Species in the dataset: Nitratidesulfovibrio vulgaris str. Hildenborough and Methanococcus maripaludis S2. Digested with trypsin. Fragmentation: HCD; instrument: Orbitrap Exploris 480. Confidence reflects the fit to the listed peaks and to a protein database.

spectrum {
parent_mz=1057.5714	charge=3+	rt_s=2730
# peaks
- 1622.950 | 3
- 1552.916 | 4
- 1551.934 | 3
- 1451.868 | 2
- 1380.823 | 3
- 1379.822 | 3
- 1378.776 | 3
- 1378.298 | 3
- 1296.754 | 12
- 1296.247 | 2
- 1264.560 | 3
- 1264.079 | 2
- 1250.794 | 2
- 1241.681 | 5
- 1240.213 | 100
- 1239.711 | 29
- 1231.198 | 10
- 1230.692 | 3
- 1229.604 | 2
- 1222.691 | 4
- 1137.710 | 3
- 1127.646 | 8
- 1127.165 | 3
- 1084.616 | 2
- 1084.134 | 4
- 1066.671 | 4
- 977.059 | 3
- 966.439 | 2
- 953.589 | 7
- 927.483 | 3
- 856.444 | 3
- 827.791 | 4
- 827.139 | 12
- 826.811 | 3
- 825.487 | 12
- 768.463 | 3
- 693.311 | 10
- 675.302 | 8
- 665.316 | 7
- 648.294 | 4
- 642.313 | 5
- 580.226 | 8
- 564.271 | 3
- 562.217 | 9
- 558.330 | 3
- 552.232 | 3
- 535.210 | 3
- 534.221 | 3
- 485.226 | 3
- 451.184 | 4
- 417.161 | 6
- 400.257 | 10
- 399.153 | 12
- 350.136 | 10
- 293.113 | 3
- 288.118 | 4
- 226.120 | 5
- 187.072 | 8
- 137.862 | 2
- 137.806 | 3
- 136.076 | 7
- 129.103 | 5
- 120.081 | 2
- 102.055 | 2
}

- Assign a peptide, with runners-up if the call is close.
  ETGEYLPQSTLDTLATAELAIKGPLGTPVGK (prob. 99%)

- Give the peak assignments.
  y4 400.257, y6 558.330, y8 768.463, y9 825.487, y10 953.589, y11 1066.671, y12 1137.710, y13 1250.794, y14 1379.822, y16 1551.934, y17 1622.950, y25^2 1239.711, y26^2 1296.247, b3 288.118, b4 417.161, b5 580.226, b6 693.311, y1-H2O 129.103, y25-H2O^2 1230.692, y25-NH3^2 1231.198, b4-H2O 399.153, b5-H2O 562.217, b6-H2O 675.302, a1 102.055, a5 552.232, a6 665.316, int GEY 350.136, int TGEY 451.184, int PQSTLD 642.313, imm(Y) 136.076, y14 13C 1380.823